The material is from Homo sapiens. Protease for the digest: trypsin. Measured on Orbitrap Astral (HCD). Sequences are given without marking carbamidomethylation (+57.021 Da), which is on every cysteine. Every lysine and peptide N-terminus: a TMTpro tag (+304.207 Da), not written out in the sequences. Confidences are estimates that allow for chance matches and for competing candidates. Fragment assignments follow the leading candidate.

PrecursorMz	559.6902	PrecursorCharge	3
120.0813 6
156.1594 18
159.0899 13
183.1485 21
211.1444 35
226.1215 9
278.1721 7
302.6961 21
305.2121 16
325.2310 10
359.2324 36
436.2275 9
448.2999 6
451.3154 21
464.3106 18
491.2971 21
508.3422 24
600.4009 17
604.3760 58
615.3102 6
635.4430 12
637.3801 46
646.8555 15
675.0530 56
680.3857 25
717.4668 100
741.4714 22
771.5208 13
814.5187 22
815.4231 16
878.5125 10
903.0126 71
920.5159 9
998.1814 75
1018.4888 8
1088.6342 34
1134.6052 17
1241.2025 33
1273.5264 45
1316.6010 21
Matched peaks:
* 451.3154 = y1 +K
* 508.3422 = y2 +G
* 637.3801 = y3 +E
* 491.2971 = b1 +W
* 604.3760 = b2 +L
* 717.4668 = b3 +I
* 814.5187 = b4 +P
* 159.0899 = imm W
Candidate sequences: {"WLIPLLEGK": "99%"}
Calculated mass: 1676.0522 Da; Precursor mass error: -2.0 ppm; Matched intensity: 30%; Protein: Acyl-CoA dehydrogenase family member 10 (ACAD10, Q6JQN1); Position in protein: 779-787; Measured neutral mass: 1676.049 Da